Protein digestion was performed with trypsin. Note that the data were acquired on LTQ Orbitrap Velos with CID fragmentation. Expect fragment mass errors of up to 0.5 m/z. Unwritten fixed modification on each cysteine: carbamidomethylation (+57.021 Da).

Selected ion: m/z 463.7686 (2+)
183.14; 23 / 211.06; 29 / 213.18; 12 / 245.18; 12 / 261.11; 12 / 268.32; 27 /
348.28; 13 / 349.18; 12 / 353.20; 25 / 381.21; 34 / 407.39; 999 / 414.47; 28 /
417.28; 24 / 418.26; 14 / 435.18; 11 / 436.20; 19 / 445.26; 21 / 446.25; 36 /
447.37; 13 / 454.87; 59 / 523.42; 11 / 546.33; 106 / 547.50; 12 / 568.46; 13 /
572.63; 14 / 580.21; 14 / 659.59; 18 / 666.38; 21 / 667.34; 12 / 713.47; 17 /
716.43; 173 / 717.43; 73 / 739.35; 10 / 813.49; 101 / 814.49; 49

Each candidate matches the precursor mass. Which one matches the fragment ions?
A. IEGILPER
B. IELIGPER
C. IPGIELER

C
How many b and y ions match? 2 for A, 2 for B and 9 for C.

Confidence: high, 99%
Marked peaks: y7++ at 407.39; y6 at 716.43; y4 at 546.33; y7 at 813.49; y6 iso1 at 717.43; p-H2O++ at 454.87; y7 iso1 at 814.49; b4 at 381.21; b2 at 211.06; b3 at 268.32; a4 at 353.20; y3 at 417.28; a2 at 183.14; y4 iso1 at 547.50